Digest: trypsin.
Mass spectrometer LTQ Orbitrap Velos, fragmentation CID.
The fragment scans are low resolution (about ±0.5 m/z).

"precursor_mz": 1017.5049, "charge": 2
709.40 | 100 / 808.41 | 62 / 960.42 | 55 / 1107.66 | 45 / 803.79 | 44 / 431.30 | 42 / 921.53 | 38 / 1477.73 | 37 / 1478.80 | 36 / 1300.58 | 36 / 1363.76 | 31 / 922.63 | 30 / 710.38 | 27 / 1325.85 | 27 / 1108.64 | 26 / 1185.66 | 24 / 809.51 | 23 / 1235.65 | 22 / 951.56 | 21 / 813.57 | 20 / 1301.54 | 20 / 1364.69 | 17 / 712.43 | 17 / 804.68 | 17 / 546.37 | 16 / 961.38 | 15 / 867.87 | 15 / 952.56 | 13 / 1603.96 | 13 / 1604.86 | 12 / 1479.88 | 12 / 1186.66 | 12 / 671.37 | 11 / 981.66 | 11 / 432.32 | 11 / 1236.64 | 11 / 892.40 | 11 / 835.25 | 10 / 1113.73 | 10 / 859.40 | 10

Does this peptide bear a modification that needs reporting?
No modification to report.

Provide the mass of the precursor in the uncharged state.
2032.995 Da = 2 × (m/z − 1.00728).

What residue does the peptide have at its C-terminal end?
Arginine, symbol R.

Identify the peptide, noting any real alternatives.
{"DALEKNQQWLVYDQQR": 0.99}

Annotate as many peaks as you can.
y3 431.30 | y3 M+1 432.32 | y4 546.37 | b6 671.37 | y5 709.40 | y5 M+1 710.38 | y12++ 803.79 | y6 808.41 | y6 M+1 809.51 | y13++ 867.87 | y7 921.53 | y15++ 960.42 | y8 1107.66 | y8 M+1 1108.64 | b9 1113.73 | y9 1235.65 | y9 M+1 1236.64 | b11 1325.85 | y10 1363.76 | y10 M+1 1364.69 | y11 1477.73 | y11 M+1 1478.80 | b13 1603.96 | b13 M+1 1604.86

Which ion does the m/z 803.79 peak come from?
The ion y12++ gives the peak at m/z 803.79; it corresponds to the last 12 residues (KNQQWLVYDQQR), charge 2+.

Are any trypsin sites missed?
Number missed: 1, directly after K5.

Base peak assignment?
m/z 709.40 is y5: the last 5 residues (YDQQR), charge 1+.

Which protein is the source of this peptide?
Centrosomal protein of 55 kDa (CEP55, Q53EZ4), residues 176 to 191.